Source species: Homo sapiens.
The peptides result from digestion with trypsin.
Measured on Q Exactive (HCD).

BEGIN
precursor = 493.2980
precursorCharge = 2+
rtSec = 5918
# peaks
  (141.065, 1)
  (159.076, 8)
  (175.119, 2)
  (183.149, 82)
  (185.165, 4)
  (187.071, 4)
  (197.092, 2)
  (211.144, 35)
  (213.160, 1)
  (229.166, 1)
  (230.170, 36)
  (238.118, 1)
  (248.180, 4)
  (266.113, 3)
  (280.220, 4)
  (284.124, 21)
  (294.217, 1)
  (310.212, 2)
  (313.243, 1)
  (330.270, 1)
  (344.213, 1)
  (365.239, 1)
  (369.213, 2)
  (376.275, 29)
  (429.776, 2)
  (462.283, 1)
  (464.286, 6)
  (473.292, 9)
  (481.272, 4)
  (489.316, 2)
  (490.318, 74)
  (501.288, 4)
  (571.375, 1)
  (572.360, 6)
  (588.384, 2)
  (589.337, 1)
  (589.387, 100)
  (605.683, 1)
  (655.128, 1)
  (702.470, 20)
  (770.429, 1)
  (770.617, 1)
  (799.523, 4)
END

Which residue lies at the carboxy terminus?
Lysine [K].

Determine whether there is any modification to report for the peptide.
Yes, the peptide has a TMT 6/10/11-plex tag on K7.

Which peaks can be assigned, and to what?
376.275	y1 +K[TMT6plex]
490.318	y2 +N
589.387	y3 +V
702.470	y4 +I
799.523	y5 +P
187.071	b2 +DA
284.124	b3 +P
473.292	y2-NH3
571.375	y3-H2O
572.360	y3-NH3
266.113	b3-H2O
159.076	a2
183.149	int(PI-CO)
185.165	int(IV-CO)
211.144	int(PI)
213.160	int(IV)
310.212	int(PIV)
230.170	tag ion

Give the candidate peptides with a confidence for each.
* DAPIVNK[TMT6plex] 99%

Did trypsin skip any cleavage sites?
Zero.

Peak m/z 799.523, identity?
The signal at m/z 799.523 corresponds to y5, namely the last 5 residues (PIVNK), charge 1+.

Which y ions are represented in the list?
y1, y2, y3, y4 and y5.

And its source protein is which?
Fibronectin (FN1, P02751), residues 1163 to 1169.